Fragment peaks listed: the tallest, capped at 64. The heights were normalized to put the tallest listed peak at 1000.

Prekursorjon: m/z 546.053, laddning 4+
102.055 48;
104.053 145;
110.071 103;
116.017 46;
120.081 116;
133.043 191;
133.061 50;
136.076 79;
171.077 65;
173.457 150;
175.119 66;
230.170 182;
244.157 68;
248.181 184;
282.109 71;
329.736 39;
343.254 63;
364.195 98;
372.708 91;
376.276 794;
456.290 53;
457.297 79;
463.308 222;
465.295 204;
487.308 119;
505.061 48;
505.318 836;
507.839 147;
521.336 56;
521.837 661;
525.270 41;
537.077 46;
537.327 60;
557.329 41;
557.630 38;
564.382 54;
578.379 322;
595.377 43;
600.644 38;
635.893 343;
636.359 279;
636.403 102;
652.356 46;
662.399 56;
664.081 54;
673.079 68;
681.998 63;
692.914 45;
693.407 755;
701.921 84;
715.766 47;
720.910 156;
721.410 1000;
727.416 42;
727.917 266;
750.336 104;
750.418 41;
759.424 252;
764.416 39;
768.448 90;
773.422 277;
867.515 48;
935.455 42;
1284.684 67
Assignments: 376.276 y1; 505.318 y2; 636.359 y3; 329.736 b2 2+; 465.295 b5 2+; 521.837 b6 2+; 578.379 b7 2+; 635.893 b8 2+; 693.407 b9 2+; 773.422 b10 2+; 487.308 y2-H2O; 244.157 y2-H2O 2+; 456.290 b5-H2O 2+; 764.416 b10-H2O 2+; 102.055 imm E; 104.053 imm M; 133.043 imm C(cam); 230.170 intact tag
Ranked matches:
1. [TMT6plex]-K[TMT6plex]APSSLIDDC[Carbamidomethyl]MEK[TMT6plex] [0.99]
Modifications: a TMT 6/10/11-plex tag on the N-terminus, a TMT 6/10/11-plex tag on K1, carbamidomethylation on C10 and a TMT 6/10/11-plex tag on K13; Formula: C85[13C]12H164N19[15N]3O29S2; Explained intensity: 53%; Species: Homo sapiens; Observed mass: 2180.183 Da; Order not fixed by the main ion series: K1-A2, P3-S5

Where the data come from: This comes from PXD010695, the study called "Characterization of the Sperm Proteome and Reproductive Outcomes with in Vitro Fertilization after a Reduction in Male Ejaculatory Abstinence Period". The sample was sourced from Homo sapiens. Recorded for this sample: material: sperm from semen; clinical group: normal. Protease for the digest: trypsin. The instrument in this experiment was Orbitrap Fusion; ions were fragmented by HCD.